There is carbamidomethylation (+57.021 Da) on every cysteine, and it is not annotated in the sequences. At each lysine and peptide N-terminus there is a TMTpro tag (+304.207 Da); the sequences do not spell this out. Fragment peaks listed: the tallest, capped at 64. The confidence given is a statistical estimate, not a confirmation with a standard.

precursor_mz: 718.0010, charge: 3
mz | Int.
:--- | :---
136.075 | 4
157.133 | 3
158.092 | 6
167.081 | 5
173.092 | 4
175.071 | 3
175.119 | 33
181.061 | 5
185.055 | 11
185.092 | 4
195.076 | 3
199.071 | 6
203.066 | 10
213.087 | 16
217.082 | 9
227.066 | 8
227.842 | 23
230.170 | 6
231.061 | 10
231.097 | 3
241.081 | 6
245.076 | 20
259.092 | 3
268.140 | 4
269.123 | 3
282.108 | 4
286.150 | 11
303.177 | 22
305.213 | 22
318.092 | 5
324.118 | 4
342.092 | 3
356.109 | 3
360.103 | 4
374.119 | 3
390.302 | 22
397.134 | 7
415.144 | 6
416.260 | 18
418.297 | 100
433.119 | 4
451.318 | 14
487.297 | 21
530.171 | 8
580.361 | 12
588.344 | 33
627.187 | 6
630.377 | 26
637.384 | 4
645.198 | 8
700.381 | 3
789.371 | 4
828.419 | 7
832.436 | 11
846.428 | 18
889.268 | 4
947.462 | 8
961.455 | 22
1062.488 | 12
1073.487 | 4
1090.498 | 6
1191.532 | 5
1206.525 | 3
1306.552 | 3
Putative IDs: {"LPDSDDDEDEETAIQR": 0.99}
Molecular formula: C81[13C]7H139N21[15N]2O39
Monoisotopic mass: 2150.9776 Da
Precursor mass error: +1.7 ppm
Cleavages seen: 12 of 15
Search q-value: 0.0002
Protein match: Abscission/NoCut checkpoint regulator (ZFYVE19, Q96K21)
Position in protein: 351-366
Organism: Homo sapiens
Observed mass: 2150.981 Da
Peak identities:
158.09 → y1-NH3
173.09 → int(TA)
175.07 → int(DS-CO)
175.12 → y1
185.06 → int(DS-H2O)
185.09 → int(PD-CO)
203.07 → int(DS)
213.09 → int(PD)
217.08 → int(DE-CO)
227.07 → int(DE-H2O)
231.06 → int(DD)
231.10 → int(ET)
241.08 → int(EE-H2O)
245.08 → int(DE)
259.09 → int(EE)
286.15 → y2-NH3
303.18 → y2
305.21 → intact tag
318.09 → int(DSD)
342.09 → int(DDE-H2O)
356.11 → int(EDE-H2O)
360.10 → int(DDE)
374.12 → int(EDE)
390.30 → a1
415.14 → int(PDSD)
416.26 → y3
418.30 → b1
433.12 → int(DSDD)
487.30 → y4
530.17 → int(PDSDD)
588.34 → y5
630.38 → b3
645.20 → int(PDSDDD)
828.42 → y7-H2O
832.44 → b5
846.43 → y7
947.46 → b6
961.46 → y8
1062.49 → b7
1090.50 → y9
1191.53 → b8
1306.55 → b9

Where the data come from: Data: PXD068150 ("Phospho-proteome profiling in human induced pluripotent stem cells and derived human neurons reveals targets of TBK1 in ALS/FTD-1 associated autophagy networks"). Species sampled: Homo sapiens. The sample: method: TMTpro 18-plex, Orbitrap HCD MS2. Cleavage enzyme: trypsin. The data were collected using HCD fragmentation.